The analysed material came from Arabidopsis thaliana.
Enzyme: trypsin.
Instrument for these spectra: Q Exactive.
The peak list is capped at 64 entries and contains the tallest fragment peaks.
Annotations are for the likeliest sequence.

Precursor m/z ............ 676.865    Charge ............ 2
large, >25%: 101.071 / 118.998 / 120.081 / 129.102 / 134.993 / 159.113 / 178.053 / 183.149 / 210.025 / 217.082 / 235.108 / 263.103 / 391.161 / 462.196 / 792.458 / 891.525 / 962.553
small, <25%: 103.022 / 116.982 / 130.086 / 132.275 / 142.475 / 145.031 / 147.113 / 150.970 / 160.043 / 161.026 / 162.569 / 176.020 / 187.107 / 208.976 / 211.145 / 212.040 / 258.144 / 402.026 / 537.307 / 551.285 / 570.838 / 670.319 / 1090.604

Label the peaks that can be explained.
147.113 -> y(1) +K, 551.285 -> y(4) +EFQ, 792.458 -> y(6) +LK, 891.525 -> y(7) +V, 962.553 -> y(8) +A, 1090.604 -> y(9) +Q, 263.103 -> b(2) +DF, 391.161 -> b(3) +Q, 462.196 -> b(4) +A, 129.102 -> y(1)-H2O, 130.086 -> y(1)-NH3, 258.144 -> y(2)-NH3, 537.307 -> y(9)-NH3 2+, 235.108 -> a(2), 101.071 -> Imm-Q, 120.081 -> Imm-F

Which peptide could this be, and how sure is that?
DFQAVLKEFQK (confident, 99%)

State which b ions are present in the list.
b2, b3 and b4.

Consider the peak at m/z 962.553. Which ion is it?
The peak at m/z 962.553 is assigned to y(8), which represents the last 8 residues (AVLKEFQK), charge 1+.